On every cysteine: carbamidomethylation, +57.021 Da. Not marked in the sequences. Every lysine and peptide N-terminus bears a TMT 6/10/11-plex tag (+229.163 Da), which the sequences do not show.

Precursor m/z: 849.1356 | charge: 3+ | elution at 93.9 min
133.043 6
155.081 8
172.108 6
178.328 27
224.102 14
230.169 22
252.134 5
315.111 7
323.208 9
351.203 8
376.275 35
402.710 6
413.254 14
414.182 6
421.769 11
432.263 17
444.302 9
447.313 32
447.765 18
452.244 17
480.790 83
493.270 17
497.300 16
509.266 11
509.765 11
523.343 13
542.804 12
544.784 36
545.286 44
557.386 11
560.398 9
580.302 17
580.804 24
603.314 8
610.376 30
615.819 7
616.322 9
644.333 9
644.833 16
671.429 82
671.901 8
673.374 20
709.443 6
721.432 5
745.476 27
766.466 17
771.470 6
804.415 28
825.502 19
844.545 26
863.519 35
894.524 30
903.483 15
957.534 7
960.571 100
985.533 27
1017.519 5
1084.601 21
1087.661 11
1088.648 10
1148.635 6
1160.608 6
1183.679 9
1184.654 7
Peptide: ITINPGCVVVDGMPPGVSFK
Posterior probability: 0.99
Mods: only the fixed ones | Elemental formula: C109[13C]8H191N25[15N]2O31S2 | Calculated mass: 2544.3850 Da | Error: -0.0 ppm | Cleavages seen: 15 of 19 | Protein match: General transcription factor II-I (GTF2I, P78347) | Protein positions: 897-916 | Order taken from the database: I1-T2, P5-G6, V10-D11, G12-M13
Ion assignments:
133.043 6 imm C(cam)
155.081 8 int(PG)
172.108 6 ?
178.328 27 ?
224.102 14 ?
230.169 22 intact tag
252.134 5 int(PPG)
315.111 7 int(PGC)
323.208 9 ?
351.203 8 int(PPGV)
376.275 35 y1
402.710 6 ?
413.254 14 ?
414.182 6 int(PGCV)
421.769 11 ?
432.263 17 y6^2+
444.302 9 b2
447.313 32 ?
447.765 18 ?
452.244 17 ?
480.790 83 y7^2+
493.270 17 ?
497.300 16 ?
509.266 11 ?
509.765 11 ?
523.343 13 y2
542.804 12 ?
544.784 36 ?
545.286 44 ?
557.386 11 b3
560.398 9 ?
580.302 17 ?
580.804 24 ?
603.314 8 ?
610.376 30 y3
615.819 7 ?
616.322 9 ?
644.333 9 ?
644.833 16 ?
671.429 82 b4
671.901 8 ?
673.374 20 ?
709.443 6 y4
721.432 5 ?
745.476 27 ?
766.466 17 y5
771.470 6 ?
804.415 28 ?
825.502 19 b6
844.545 26 ?
863.519 35 y6
894.524 30 ?
903.483 15 ?
957.534 7 a7
960.571 100 y7
985.533 27 b7
1017.519 5 ?
1084.601 21 b8
1087.661 11 ?
1088.648 10 ?
1148.635 6 y9
1160.608 6 ?
1183.679 9 b9
1184.654 7 ?

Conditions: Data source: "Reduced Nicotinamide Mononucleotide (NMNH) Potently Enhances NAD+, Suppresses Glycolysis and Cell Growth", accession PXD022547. The sample under study is from Homo sapiens. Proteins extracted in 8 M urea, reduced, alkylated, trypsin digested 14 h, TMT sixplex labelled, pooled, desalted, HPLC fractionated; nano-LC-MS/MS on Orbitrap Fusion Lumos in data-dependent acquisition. The sample: material: cultured cells. The digestion used trypsin. Peptides were fragmented with HCD and the spectra were recorded on Orbitrap Fusion Lumos.